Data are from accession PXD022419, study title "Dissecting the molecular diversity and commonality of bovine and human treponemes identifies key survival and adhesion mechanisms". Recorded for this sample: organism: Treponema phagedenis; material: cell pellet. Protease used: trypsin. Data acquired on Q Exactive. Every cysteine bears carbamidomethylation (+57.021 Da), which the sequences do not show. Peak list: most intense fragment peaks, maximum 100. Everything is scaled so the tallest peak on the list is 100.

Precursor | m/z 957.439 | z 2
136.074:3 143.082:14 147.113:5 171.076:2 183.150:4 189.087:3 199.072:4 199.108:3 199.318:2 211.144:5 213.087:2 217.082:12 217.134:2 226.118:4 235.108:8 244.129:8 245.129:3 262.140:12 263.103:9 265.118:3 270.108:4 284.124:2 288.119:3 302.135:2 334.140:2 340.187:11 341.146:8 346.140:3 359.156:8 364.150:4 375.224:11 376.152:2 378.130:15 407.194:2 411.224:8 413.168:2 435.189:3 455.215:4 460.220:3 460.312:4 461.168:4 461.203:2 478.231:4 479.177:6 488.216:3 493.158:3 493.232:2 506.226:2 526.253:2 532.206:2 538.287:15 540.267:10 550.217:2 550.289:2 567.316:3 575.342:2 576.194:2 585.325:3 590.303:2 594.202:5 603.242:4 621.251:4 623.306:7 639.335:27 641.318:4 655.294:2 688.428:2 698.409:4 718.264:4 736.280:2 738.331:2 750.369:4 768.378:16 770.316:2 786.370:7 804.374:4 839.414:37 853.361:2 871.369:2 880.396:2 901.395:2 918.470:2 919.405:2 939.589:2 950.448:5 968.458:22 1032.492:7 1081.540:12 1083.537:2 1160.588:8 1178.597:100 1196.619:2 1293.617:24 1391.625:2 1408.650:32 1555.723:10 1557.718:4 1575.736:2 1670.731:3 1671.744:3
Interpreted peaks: imm(Y) (136.07) | b2 (143.08) | y1 (147.11) | internal PL-CO (183.15) | internal TD-CO (189.09) | internal TD-H2O (199.07) | internal PL (211.14) | internal DP (213.09) | internal TD (217.08) | b3-H2O (226.12) | internal DF-CO (235.11) | b3 (244.13) | y2 (262.14) | internal DF (263.10) | internal TY (265.12) | internal ATD-H2O (270.11) | internal AET-H2O (284.12) | internal ATD (288.12) | internal AET (302.14) | internal PLE (340.19) | b4-H2O (341.15) | internal TDF-H2O (346.14) | b4 (359.16) | internal TDF (364.15) | y3 (375.22) | internal DFD (378.13) | internal PLEA (411.22) | internal ATDF (435.19) | internal DPLE (455.22) | a5 (478.23) | internal TDFD (479.18) | b5-H2O (488.22) | internal DFDD (493.16) | internal TYLD (493.23) | b5 (506.23) | y4 (538.29) | internal PLEAE (540.27) | b6-H2O (603.24) | b6 (621.25) | y5 (639.34) | internal PLEAET (641.32) | b7-H2O (718.26) | b7 (736.28) | y6-H2O (750.37) | y6 (768.38) | y7 (839.41) | y8-H2O (950.45) | y8 (968.46) | y9 (1081.54) | y10-H2O (1160.59) | y10 (1178.60) | y11 (1293.62) | y12-NH3 (1391.63) | y12 (1408.65) | y13 (1555.72) | y14 (1670.73) | y14 iso1 (1671.74)
Best hit: AATDFDDPLEAETYLDK
Reliability: 0.99
Modifications: none; Cleavages seen: 15 of 16; From protein: DUF2764 family protein (FUT82_04640, A0A0B7GUT4); Measured neutral mass: 1912.863 Da; Order not shown by the fragments: none